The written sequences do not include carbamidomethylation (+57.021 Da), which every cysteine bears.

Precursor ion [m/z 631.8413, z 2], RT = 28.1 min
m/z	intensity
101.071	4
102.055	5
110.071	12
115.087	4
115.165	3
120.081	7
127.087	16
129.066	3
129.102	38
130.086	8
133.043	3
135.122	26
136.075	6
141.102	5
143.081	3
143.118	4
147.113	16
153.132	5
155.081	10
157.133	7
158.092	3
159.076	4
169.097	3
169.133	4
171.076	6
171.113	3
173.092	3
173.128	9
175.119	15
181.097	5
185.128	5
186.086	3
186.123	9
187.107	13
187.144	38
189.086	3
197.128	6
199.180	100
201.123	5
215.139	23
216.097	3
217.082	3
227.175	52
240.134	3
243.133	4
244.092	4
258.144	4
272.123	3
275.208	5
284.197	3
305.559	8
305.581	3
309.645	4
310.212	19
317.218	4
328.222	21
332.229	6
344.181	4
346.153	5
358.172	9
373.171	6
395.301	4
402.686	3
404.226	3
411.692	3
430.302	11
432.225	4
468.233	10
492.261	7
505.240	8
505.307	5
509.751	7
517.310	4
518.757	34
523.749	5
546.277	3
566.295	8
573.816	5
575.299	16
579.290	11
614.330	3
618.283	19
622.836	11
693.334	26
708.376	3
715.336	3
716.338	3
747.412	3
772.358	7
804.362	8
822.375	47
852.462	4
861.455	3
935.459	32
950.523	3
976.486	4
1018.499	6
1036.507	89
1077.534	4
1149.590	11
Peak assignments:
m/z 102.055: immonium E
m/z 129.102: y1-18
m/z 130.086: y1-17
m/z 133.043: immonium C(cam)
m/z 147.113: y1
m/z 186.123: int. GK
m/z 187.144: int. LT-28
m/z 197.128: int. LT-18
m/z 199.180: a2
m/z 215.139: int. LT
m/z 216.097: int. EN-28
m/z 227.175: b2
m/z 243.133: int. LE
m/z 244.092: int. EN
m/z 275.208: y2
m/z 310.212: b3-18
m/z 328.222: b3
m/z 332.229: y3
m/z 344.181: int. TLE
m/z 346.153: int. CGK
m/z 402.686: y7-18^2
m/z 411.692: y7^2
m/z 468.233: y8^2
m/z 492.261: y4
m/z 509.751: y9-18^2
m/z 518.757: y9^2
m/z 566.295: y10-18^2
m/z 575.299: y10^2
m/z 579.290: y5
m/z 622.836: prec-18^2
m/z 693.334: y6
m/z 804.362: y7-18
m/z 822.375: y7
m/z 935.459: y8
m/z 1018.499: y9-18
m/z 1036.507: y9
m/z 1149.590: y10
Sequence: ILTLENSCGKK [almost certain]
Mods: only the fixed ones; Formula: C53H95N15O18S; Mass error: -1.6 ppm; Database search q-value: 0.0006; Organism: Mus musculus; Specificity: one end was not made by the enzyme; Stretches of unproven order: none

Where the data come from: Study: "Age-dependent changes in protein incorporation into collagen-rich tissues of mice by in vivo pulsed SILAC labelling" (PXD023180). Sample: Mus musculus. Enzyme used for proteolysis: trypsin. Fragmentation technique: HCD.